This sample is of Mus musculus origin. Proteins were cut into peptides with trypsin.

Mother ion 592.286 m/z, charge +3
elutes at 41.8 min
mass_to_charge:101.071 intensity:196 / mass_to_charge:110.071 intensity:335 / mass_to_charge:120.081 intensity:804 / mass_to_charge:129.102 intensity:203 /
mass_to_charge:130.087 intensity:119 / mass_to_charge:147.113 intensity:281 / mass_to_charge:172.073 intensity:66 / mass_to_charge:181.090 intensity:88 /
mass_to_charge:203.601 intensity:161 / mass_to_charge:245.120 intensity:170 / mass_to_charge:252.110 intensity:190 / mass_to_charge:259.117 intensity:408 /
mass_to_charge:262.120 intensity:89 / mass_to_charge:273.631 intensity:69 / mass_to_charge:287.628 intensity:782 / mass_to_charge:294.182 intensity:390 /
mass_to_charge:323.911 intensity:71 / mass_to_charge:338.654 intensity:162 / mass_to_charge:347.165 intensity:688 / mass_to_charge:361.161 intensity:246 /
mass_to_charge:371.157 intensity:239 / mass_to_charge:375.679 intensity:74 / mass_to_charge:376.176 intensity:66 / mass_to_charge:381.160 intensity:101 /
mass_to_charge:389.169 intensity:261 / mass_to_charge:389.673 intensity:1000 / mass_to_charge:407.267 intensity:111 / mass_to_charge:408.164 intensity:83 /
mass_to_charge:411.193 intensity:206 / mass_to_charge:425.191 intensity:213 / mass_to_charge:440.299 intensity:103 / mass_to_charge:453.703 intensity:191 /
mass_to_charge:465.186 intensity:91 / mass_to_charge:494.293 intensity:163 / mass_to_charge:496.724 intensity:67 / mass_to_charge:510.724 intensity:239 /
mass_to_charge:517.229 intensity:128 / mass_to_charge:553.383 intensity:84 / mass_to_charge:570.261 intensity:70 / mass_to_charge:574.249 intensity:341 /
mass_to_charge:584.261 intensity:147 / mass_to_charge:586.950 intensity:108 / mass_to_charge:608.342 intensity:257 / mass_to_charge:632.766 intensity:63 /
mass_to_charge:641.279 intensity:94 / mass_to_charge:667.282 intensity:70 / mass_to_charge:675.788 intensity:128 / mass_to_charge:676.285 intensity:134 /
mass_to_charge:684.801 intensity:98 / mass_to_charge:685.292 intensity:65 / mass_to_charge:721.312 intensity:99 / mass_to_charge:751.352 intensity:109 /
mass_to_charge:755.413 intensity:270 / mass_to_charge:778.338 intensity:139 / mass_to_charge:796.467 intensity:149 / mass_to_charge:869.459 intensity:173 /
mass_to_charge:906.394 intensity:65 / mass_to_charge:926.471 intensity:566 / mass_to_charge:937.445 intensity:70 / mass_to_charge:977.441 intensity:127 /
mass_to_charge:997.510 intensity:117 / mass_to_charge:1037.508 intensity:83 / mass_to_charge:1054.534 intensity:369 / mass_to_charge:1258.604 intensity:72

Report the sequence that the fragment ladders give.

Precursor m/z = 592.286, charge = 3+, neutral mass = 1773.836 Da.

y ions in order from the C-terminus, measured from water plus a proton (19.018):
y1 147.113: +128.095 = K
y2 294.182: +147.069 = F
y3 407.267: +113.085 = L/I
y4 494.293: +87.026 = S
y5 608.342: +114.049 = N
y6 755.413: +147.071 = F
y7 869.459: +114.046 = N
y8 926.471: +57.012 = G
y9 997.510: +71.039 = A
y10 1054.534: +57.024 = G
Whole peptide (MH+) minus the last y ion: 720.31 = an unassigned stretch

b ions read from the N-terminal end; the starting point is a proton (1.007):
b2 252.110: +251.103 = a gap (could be H + N, in either order)
b3 389.169: +137.059 = H
b4 517.229: +128.060 = Q
b5 574.249: +57.020 = G
b6 721.312: +147.063 = F
b7 778.338: +57.026 = G
b? 906.394: +128.056 = a gap (could be Q, or A + G, in either order)

These steps get as far as <251.103>HQGFGAGNFNSLFK, leaving the gaps open. I and L are not distinguished.

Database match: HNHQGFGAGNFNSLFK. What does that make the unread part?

251.103 Da is HN, whose residues add up to 251.102.
Peptide mass: 1773.834 Da (calculated).

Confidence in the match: 0.99
Marked peaks: 147.113 is y1 +K; 294.182 is y2 +F; 407.267 is y3 +L; 494.293 is y4 +S; 608.342 is y5 +N; 755.413 is y6 +F; 869.459 is y7 +N; 926.471 is y8 +G; 997.510 is y9 +A; 1054.534 is y10 +G; 252.110 is b2 +HN; 389.169 is b3 +H; 517.229 is b4 +Q; 259.117 is b4 2+; 574.249 is b5 +G; 287.628 is b5 2+; 721.312 is b6 +F; 361.161 is b6 2+; 778.338 is b7 +G; 389.673 is b7 2+; 425.191 is b8 2+ +A; 906.394 is b9 +G; 453.703 is b9 2+; 510.724 is b10 2+ +N; 584.261 is b11 2+ +F; 641.279 is b12 2+ +N; 684.801 is b13 2+ +S; 129.102 is y1-H2O; 130.087 is y1-NH3; 1037.508 is y10-NH3; 371.157 is b3-H2O; 381.160 is b7-NH3 2+; 632.766 is b12-NH3 2+; 675.788 is b13-H2O 2+; 676.285 is b13-NH3 2+; 172.073 is int. GN; 262.120 is int. NF; 101.071 is imm Q; 110.071 is imm H; 120.081 is imm F